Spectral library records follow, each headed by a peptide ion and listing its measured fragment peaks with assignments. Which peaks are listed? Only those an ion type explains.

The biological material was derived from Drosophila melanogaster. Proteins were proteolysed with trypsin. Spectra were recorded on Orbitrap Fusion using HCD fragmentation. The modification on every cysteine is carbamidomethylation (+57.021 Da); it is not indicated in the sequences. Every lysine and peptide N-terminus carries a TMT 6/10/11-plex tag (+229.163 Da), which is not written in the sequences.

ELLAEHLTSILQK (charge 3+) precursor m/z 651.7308
110.071,999[immonium H] 230.170,276[whole tag] 376.276,171[y1]
461.763,115[b6²⁺] 472.296,109[b2] 504.335,154[y2]
585.379,103[b3] 617.419,186[y3] 656.418,131[b4]
730.502,52[y4] 757.464,95[a5] 785.460,532[b5]
817.536,92[y5] 918.583,89[y6]
Conf.: 99%

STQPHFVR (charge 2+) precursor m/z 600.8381
110.071,183[immonium H] 120.081,115[immonium F] 158.092,48[y1-NH3]
175.119,687[y1] 207.124,332[internal PH-CO] 219.149,116[internal FV-CO]
230.169,396[whole tag] 235.119,397[internal PH] 247.144,54[internal FV]
257.160,59[y2-NH3] 274.187,46[y2] 285.134,58[internal HF]
289.206,99[a1] 317.202,97[b1] 382.187,82[internal PHF]
390.254,49[a2] 390.713,519[b5²⁺] 404.229,80[y3-NH3]
418.250,199[b2] 421.255,133[y3] 464.247,131[b6²⁺]
481.254,87[internal PHFV] 518.314,118[a3] 528.298,58[b3-H2O]
541.288,49[y4-NH3] 546.308,999[b3] 558.313,42[y4]
592.326,152[precursor-NH3²⁺] 638.341,157[y5-NH3] 643.359,52[b4]
655.365,348[y5] 752.426,123[a5] 780.419,210[b5]
884.472,136[y7] 899.494,84[a6] 927.485,62[b6]
Conf.: 99%